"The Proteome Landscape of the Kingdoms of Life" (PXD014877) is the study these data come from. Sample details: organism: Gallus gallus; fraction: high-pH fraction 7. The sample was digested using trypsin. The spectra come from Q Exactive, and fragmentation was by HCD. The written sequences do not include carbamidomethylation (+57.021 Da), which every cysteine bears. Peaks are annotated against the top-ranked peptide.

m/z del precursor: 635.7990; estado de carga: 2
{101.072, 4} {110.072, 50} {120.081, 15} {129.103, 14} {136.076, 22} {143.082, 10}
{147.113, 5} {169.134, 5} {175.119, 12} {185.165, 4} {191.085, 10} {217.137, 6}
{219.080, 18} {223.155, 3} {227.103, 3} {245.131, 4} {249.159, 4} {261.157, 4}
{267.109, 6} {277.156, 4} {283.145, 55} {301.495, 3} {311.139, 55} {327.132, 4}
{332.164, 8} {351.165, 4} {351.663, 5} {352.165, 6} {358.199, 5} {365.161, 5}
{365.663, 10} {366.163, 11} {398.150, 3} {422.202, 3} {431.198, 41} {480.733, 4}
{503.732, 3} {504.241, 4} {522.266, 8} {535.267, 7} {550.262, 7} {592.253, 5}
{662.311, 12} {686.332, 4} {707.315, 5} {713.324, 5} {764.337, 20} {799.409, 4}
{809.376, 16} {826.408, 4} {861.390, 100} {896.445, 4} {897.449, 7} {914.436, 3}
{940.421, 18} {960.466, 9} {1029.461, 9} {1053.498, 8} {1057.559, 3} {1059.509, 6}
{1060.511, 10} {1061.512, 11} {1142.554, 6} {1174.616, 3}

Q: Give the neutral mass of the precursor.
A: 1269.583 Da, from (m/z − 1.00728) × 2.

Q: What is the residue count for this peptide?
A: Its length is 11 residues.

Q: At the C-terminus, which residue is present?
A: The residue is arginine (R).

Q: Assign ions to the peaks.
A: 175.12 y1+ | 535.27 y4+ | 707.32 y6+ | 764.34 y7+ | 861.39 y8+ | 431.20 y8++ | 960.47 y9+ | 480.73 y9++ | 311.14 b2+ | 283.15 a2+ | 327.13 internal PGGD | 120.08 F immonium | 136.08 Y immonium

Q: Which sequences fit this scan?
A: FYVPGGDVTCR
Probability: 99%
Close rivals: n/a
Probably co-isolated: SMIMFGSQENK, 2+, precursor 636.29. Ions: 147.11 y1+ | 219.08 b2+ | 261.16 y2+ | 332.16 b3+ | 662.31 y6+ | 809.38 y7+ | 940.42 y8+ | 1053.50 y9+